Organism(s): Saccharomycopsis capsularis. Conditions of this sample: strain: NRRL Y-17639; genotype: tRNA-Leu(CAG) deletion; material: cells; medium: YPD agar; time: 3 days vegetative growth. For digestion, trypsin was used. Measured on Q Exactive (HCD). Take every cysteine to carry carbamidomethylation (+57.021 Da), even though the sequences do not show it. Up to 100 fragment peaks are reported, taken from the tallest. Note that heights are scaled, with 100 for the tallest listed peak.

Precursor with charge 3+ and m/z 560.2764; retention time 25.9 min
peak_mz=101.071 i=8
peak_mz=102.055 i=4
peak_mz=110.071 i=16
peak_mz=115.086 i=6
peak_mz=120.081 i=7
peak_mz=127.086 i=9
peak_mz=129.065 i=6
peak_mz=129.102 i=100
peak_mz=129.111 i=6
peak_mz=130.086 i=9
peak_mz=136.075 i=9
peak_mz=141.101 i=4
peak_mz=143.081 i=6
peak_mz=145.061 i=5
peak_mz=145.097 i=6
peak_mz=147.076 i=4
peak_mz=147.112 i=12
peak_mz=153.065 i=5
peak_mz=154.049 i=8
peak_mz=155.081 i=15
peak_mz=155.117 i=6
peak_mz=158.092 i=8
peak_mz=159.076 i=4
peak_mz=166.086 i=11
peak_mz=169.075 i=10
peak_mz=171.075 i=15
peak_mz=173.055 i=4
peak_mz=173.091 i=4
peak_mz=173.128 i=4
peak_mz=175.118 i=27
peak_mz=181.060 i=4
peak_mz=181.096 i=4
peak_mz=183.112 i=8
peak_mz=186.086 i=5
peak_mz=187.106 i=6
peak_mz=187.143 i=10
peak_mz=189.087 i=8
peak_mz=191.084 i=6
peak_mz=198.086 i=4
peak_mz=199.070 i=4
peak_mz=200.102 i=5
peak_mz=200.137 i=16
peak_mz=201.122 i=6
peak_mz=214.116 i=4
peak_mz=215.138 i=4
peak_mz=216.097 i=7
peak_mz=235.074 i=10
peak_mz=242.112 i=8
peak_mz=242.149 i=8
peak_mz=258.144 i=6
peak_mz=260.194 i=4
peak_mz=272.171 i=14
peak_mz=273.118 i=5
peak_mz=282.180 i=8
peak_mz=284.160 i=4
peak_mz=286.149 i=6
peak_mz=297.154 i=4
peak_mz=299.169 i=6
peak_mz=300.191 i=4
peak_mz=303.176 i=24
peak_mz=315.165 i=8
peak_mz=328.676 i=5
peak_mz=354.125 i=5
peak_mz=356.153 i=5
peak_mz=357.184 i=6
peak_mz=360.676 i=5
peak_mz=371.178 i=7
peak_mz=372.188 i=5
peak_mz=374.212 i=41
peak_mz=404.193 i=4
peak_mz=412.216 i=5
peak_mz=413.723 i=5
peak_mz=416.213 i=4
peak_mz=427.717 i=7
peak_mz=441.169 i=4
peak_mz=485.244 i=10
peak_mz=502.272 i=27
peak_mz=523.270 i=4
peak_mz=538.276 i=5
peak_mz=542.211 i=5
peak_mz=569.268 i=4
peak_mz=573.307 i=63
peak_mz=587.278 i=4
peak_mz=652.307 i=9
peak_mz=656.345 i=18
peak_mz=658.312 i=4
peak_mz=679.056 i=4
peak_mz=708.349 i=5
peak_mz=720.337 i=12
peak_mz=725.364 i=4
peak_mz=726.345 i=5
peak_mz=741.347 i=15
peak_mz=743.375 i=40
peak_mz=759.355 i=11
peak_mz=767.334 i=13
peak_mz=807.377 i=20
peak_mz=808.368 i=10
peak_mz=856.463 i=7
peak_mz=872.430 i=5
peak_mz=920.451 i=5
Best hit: AKN[+0.9840]GAGSATLSM[+15.9949]AQAGAR, 0.95
PTMs: deamidation on N3 and oxidation on M12 | Theoretical neutral mass: 1677.8104 Da | Bonds covered: 13 of 17 | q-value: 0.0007 | Source protein: Malate dehydrogenase (DASC09_047050, A0AAV5QS28) | Residues: 233-250 | Precursor neutral mass: 1677.807 Da
Peak labels: 101.07 is Imm-Q; 129.11 is Imm-R; 158.09 is y1-17; 175.12 is y1; 183.11 is b2-17; 186.09 is internal GAG; 198.09 is internal AGS-18; 200.10 is internal AGA; 200.14 is b2; 216.10 is internal AGS; 242.11 is b6-17(2+); 273.12 is internal GAGS; 286.15 is y3-17; 297.15 is b3-18; 303.18 is y3; 315.17 is b3; 328.68 is y7-64(2+); 357.18 is y4-17; 360.68 is y7(2+); 371.18 is b9-18(2+); 372.19 is b4; 374.21 is y4; 404.19 is y8(2+); 427.72 is b10-18(2+); 485.24 is y5-17; 502.27 is y5; 569.27 is b7-18; 573.31 is y6; 587.28 is b7; 656.35 is y7-64; 658.31 is b8; 720.34 is y7; 741.35 is b9-18; 743.38 is y8-64; 759.36 is b9; 807.38 is y8; 856.46 is y9-64; 872.43 is b10; 920.45 is y9